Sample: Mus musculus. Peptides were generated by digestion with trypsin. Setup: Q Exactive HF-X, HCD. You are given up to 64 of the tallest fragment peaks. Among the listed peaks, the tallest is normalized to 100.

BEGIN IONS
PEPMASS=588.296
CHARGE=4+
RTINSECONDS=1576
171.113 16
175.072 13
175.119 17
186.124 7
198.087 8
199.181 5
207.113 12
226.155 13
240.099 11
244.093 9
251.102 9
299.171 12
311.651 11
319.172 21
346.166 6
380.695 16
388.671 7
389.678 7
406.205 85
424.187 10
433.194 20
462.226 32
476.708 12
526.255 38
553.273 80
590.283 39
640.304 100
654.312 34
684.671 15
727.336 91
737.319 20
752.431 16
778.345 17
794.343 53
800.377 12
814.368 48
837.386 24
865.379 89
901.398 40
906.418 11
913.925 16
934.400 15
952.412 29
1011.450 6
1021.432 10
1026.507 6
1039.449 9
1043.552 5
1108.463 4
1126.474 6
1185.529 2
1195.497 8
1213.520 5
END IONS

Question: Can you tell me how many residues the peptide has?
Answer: Length: 21 residues.

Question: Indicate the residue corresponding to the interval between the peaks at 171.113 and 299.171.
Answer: Spacing 128.058 -> glutamine (Q), residue mass 128.059.

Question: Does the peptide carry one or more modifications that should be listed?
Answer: No, none to report.

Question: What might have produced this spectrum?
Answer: VAQPKEVYQQQQYGSGGRGNR
Confidence: 99%

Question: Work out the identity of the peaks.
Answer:
| m/z | ion |
|---|---|
| 175.12 | y(1) |
| 380.70 | y(8)^2 |
| 462.23 | y(9)^2 |
| 526.26 | y(10)^2 |
| 590.28 | y(11)^2 |
| 654.31 | y(12)^2 |
| 913.93 | y(16)^2 |
| 1026.51 | y(18)^2 |
| 684.67 | y(18)^3 |
| 171.11 | b(2) |
| 299.17 | b(3) |
| 752.43 | b(7) |
| 1043.55 | b(9) |
| 906.42 | y(9)-NH3 |
Probable co-eluting peptide: DYRQSSGASSSSFSSGR (3+), giving y(3) 319.17, y(4) 406.21, y(5) 553.27, y(6) 640.30, y(7) 727.34, b(6) 737.32, b(7) 794.34, y(8) 814.37, b(8) 865.38, y(9) 901.40, b(9) 952.41, b(10) 1039.45, b(11) 1126.47